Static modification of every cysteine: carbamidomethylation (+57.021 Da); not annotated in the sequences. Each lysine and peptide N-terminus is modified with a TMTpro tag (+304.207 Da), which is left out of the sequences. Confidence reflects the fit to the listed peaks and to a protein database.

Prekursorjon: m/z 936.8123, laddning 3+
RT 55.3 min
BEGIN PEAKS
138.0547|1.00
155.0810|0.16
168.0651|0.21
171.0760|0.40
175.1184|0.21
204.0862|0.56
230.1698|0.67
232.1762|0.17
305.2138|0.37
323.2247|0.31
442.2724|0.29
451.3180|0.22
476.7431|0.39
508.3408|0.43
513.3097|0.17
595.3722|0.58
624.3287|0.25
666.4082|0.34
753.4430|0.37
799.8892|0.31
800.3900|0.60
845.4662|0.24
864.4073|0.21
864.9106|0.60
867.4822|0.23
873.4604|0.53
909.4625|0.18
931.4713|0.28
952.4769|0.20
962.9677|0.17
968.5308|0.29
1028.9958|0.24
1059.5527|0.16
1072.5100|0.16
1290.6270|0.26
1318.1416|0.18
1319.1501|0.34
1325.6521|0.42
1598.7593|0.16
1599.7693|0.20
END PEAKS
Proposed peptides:
- HAEQERDELADEITNSASGK	very high
Formula: C104[13C]14H192N30[15N]4O44 | Calculated mass: 2807.4183 Da | Precursor error: -1.1 ppm | Share of listed intensity explained: 33% | Measured neutral mass: 2807.415 Da | Order taken from the database: E3-D11
Interpreted peaks:
ion	m/z
y1 +K	451.3180
y2 +G	508.3408
y3 +S	595.3722
y4 +A	666.4082
y5 +S	753.4430
y6 +N	867.4822
y7 +T	968.5308
b1 +H	442.2724
b2 +A	513.3097
b11	1598.7593
b11++	799.8892
b12++ +E	864.4073
b14-NH3++	962.9677
intact tag	305.2138
b11 13C	1599.7693

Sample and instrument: Organism: Homo sapiens. Proteolysis was carried out with trypsin. Instrument = Orbitrap Exploris 480; fragmentation = HCD.